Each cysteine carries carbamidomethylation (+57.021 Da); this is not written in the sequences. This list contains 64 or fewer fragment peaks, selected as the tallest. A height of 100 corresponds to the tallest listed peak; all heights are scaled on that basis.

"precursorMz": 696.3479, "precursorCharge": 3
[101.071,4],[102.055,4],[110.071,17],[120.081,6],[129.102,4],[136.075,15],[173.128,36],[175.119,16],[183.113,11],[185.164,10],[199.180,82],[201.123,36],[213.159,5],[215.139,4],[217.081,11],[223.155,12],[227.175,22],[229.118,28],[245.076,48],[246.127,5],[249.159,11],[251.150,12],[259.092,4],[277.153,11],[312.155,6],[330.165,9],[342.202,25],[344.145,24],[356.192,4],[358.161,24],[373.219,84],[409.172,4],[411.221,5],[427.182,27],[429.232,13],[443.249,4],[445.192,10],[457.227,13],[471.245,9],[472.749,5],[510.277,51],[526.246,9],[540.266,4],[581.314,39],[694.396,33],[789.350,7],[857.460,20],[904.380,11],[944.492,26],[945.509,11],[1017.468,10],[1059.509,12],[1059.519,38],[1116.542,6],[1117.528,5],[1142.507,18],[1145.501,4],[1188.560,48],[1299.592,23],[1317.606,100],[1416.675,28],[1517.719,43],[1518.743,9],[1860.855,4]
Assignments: y1 +R 175.12, y3 +PT 373.22, y4 +H 510.28, y5 +A 581.31, y6 +L 694.40, y7 +Y 857.46, y7++ 429.23, y8 +S 944.49, y8++ 472.75, y9 +D 1059.52, y10 +E 1188.56, y11 +E 1317.61, y12 +V 1416.68, y13 +T 1517.72, y16 +DEV 1860.86, b2 +IL 227.18, b3 +D 342.20, b4 +E 471.25, y3-NH3 356.19, y11-H2O 1299.59, a2 199.18, a4 443.25, internal VT-CO 173.13, internal VT-H2O 183.11, internal VT 201.12, internal DE-CO 217.08, internal LD 229.12, internal DE 245.08, internal YL-CO 249.16, internal EE 259.09, internal YL 277.15, internal EVT-H2O 312.16, internal EVT 330.17, internal DEV 344.15, internal LDE 358.16, internal DEVT 445.19, internal LDEV 457.23, E immonium 102.06, H immonium 110.07, Y immonium 136.08
Proposed peptide: ILDEVTVEEDSYLAHPTR, 0.99
Mods: none
Matched intensity: 84%
Bonds covered: 15 of 17
Source protein: Pleckstrin homology domain-containing family O member 1 (PLEKHO1, Q53GL0)
Residues: 138-155
Stretches of unproven order: P16-T17

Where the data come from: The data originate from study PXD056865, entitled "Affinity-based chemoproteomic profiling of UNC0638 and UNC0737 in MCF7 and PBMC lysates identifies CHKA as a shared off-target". The sample comes from Homo sapiens. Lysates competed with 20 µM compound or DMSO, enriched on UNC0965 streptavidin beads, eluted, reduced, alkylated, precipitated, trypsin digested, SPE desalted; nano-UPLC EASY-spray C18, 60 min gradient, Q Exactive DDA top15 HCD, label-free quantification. Recorded for this sample: strain: peripheral blood mononuclear cells; material: whole cell lysate; extract: affinity pull-down on immobilised UNC0965 (biotinylated UNC0638). The proteins had been digested by trypsin. MS instrument: Q Exactive. The software merged each recognised isotope cluster into one peak at charge 1.